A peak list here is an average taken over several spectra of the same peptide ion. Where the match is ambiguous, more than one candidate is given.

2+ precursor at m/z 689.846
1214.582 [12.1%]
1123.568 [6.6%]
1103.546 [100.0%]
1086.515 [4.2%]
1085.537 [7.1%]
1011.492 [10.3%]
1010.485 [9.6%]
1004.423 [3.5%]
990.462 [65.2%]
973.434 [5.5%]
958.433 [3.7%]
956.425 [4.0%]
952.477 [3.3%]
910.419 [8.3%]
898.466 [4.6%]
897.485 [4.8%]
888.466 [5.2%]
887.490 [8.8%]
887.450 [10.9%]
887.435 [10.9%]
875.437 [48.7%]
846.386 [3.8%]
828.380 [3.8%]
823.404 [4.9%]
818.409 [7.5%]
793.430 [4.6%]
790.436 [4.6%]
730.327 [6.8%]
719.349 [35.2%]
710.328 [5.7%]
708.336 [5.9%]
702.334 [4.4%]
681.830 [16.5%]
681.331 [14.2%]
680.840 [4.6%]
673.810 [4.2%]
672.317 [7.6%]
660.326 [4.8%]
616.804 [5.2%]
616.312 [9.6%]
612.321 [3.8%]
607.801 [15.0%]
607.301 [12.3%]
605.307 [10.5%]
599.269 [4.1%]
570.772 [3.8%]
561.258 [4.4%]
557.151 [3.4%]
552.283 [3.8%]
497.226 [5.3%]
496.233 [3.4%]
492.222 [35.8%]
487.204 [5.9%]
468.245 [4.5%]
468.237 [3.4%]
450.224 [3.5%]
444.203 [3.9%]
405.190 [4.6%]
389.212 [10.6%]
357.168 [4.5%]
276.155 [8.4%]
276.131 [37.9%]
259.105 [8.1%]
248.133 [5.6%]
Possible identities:
  FQLDGVNISEEK (near certain, 99%)
Formula: C60H95N15O22
Monoisotopic mass: 1377.6776 Da
Bonds covered: 10 of 11
Annotation:
mz,ion
248.133,a2
259.105,b2-NH3
276.131,b2
276.155,y2
357.168,internal-QLD
389.212,b3
405.190,y3
444.203,internal-NISE
487.204,b4-NH3
492.222,y4
552.283,y10 2+
561.258,b5
605.307,y5
607.301,y11-H2O 2+
607.801,y11-NH3 2+
616.312,y11 2+
616.804,y11 2+ M+1
660.326,b6
680.840,p-H2O 2+
681.331,p-NH3 2+
681.830,p-NH3 2+ M+1
702.334,y6-NH3
719.349,y6
818.409,y7
875.437,y8
887.450,b8
888.466,b8 M+1
973.434,y9-NH3
990.462,y9
1086.515,b10-NH3

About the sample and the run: This sample is of Zea mays origin. The experiment used CID for fragmentation.